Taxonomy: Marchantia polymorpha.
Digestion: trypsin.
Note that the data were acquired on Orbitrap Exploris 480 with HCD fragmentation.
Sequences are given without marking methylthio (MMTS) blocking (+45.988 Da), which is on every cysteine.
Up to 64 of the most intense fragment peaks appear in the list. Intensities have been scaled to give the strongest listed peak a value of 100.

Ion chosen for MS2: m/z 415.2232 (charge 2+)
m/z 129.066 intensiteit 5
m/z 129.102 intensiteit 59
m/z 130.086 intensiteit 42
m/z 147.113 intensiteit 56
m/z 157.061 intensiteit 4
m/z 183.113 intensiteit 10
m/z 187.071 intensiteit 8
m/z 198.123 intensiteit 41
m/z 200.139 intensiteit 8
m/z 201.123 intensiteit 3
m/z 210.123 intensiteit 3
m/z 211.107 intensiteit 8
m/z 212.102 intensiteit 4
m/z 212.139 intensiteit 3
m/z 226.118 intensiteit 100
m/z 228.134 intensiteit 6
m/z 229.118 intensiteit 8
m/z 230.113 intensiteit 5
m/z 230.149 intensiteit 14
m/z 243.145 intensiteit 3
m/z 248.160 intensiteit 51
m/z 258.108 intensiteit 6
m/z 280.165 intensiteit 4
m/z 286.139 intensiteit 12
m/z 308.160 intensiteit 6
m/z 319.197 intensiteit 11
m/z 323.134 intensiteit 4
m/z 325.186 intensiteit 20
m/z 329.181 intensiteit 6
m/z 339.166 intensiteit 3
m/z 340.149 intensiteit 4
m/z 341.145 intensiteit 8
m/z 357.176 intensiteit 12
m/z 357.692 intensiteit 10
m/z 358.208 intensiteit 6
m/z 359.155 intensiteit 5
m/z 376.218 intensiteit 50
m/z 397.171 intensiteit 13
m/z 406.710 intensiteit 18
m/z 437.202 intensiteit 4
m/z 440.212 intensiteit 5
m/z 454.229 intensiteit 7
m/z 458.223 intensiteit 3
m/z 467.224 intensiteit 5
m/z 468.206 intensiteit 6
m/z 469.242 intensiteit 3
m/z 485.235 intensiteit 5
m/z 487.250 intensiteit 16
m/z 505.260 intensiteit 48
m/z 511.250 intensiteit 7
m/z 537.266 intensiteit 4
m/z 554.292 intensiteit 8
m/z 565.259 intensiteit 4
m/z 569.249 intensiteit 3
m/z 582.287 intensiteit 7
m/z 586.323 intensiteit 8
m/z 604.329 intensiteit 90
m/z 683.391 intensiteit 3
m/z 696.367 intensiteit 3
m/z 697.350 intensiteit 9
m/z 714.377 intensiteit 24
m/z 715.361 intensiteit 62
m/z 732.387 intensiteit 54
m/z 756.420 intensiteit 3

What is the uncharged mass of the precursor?
Evaluating 2 × (m/z − 1.00728) gives 828.432 Da.

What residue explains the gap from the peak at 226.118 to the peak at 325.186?
For a gap of 99.068, the match is valine (V), with residue mass 99.068.

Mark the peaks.
ion	m/z
internal-GA	129.066
y1-H2O	129.102
y1-NH3	130.086
y1	147.113
internal-EG	187.071
a2	198.123
internal-QV-CO	200.139
internal-VE-CO	201.123
internal-VE-H2O	211.107
internal-GAT-H2O	212.102
b2	226.118
internal-QV	228.134
internal-VE	229.118
internal-GAT	230.113
y2-H2O	230.149
y2	248.160
internal-EGA	258.108
internal-VEG	286.139
b3-NH3	308.160
y3	319.197
b3	325.186
internal-QVE-H2O	339.166
internal-QVE	357.176
y7-H2O²⁺	357.692
y4-H2O	358.208
internal-EGAT	359.155
y4	376.218
prec-NH3²⁺	406.710
b4-NH3	437.202
b4	454.229
y5-H2O	487.250
y5	505.260
b5	511.250
a6	554.292
b6-NH3	565.259
b6	582.287
y6-H2O	586.323
y6	604.329
y7-H2O	714.377
y7-NH3	715.361
y7	732.387

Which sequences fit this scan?
- PQVEGATK (confidence 0.99)

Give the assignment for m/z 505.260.
The identity of the m/z 505.260 peak is y5: the last 5 residues (EGATK), charge 1+.